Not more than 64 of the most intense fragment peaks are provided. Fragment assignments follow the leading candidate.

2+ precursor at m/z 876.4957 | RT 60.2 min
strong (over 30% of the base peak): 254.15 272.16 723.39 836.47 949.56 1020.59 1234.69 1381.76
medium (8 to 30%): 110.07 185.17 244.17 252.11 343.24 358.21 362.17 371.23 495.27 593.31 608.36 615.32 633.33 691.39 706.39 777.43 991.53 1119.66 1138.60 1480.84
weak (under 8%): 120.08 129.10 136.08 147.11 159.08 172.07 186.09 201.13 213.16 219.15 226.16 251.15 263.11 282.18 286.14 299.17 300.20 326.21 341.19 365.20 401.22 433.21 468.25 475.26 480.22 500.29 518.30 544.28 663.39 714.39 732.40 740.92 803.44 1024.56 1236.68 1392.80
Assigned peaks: 147.11 = y(1); 244.17 = y(2); 358.21 = y(3); 495.27 = y(4); 608.36 = y(5); 723.39 = y(6); 836.47 = y(7); 949.56 = y(8); 1020.59 = y(9); 1119.66 = y(10); 1234.69 = y(11); 1381.76 = y(12); 691.39 = y(12)++; 1480.84 = y(13); 740.92 = y(13)++; 159.08 = b(2); 272.16 = b(3); 371.23 = b(4); 518.30 = b(5); 633.33 = b(6); 732.40 = b(7); 803.44 = b(8); 129.10 = y(1)-H2O; 226.16 = y(2)-H2O; 341.19 = y(3)-NH3; 254.15 = b(3)-H2O; 500.29 = b(5)-H2O; 615.32 = b(6)-H2O; 714.39 = b(7)-H2O; 343.24 = a(4); 185.17 = int. LV-CO; 201.13 = int. SL; 213.16 = int. LV; 251.15 = int. LH; 252.11 = int. HN; 263.11 = int. FD; 282.18 = int. SLV-H2O; 286.14 = int. DVA; 300.20 = int. SLV; 362.17 = int. VFD; 365.20 = int. LHN; 475.26 = int. LVFD; 480.22 = int. DLHN; 110.07 = immonium H; 120.08 = immonium F
Best candidate: ASLVFDVALLDLHNPK (firm, 99%)
Modified residues: none; Chemical formula: C81H130N20O23; Monoisotopic mass: 1750.9618 Da; Precursor mass error: +8.6 ppm; Intensity explained: 86%; Bond coverage: 14 of 15; Source protein: Peptidyl-prolyl cis-trans isomerase FKBP9 (FKBP9, O95302); Protein positions: 242-257; Precursor neutral mass: 1750.977 Da; Order not shown by the fragments: A1-S2

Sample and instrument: The sample analysed here came from Homo sapiens. The technique used to fragment the peptides was HCD.